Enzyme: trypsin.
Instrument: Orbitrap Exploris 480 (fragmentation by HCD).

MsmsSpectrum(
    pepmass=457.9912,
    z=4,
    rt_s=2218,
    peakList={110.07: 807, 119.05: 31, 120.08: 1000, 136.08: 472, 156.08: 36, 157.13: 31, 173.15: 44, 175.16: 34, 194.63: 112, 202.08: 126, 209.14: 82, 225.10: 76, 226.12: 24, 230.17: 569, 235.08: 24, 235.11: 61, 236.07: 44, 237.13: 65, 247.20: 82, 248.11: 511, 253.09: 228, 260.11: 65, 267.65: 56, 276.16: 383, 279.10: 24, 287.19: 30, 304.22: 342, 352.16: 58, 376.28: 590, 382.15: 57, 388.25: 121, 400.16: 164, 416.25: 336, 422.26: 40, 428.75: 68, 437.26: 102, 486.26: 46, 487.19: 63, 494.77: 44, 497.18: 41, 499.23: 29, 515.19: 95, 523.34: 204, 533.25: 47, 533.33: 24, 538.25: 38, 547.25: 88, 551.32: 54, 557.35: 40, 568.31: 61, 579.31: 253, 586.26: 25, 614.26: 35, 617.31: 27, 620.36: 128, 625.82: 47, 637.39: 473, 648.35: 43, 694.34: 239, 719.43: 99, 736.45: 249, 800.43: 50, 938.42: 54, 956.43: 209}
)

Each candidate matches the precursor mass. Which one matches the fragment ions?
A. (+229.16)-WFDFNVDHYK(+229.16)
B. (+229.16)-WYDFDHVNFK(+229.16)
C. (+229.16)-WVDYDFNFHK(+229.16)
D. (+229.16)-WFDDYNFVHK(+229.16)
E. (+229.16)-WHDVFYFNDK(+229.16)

Pick B, (+229.16)-WYDFDHVNFK(+229.16). Matches among the b and y ions: 2 for A, 13 for B, 2 for C, 4 for D and 2 for E.

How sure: 99%
Fragment matches:
immonium H	110.07
immonium F	120.08
immonium Y	136.08
int HV-CO	209.14
int DH-CO	225.10
intact tag	230.17
int HV	237.13
int DH	253.09
int YD	279.10
int DHV	352.16
y1	376.28
a1	388.25
int FDH	400.16
b1	416.25
y5-NH3++	428.75
y5++	437.26
y6-NH3++	486.26
y6++	494.77
int FDHV	499.23
int DFDH	515.19
y2	523.34
b6-H2O++	538.25
b6++	547.25
a2	551.32
y7++	568.31
b2	579.31
y8-NH3++	617.31
y3-NH3	620.36
y8++	625.82
y3	637.39
b3	694.34
y4-NH3	719.43
y4	736.45
b5-H2O	938.42
b5	956.43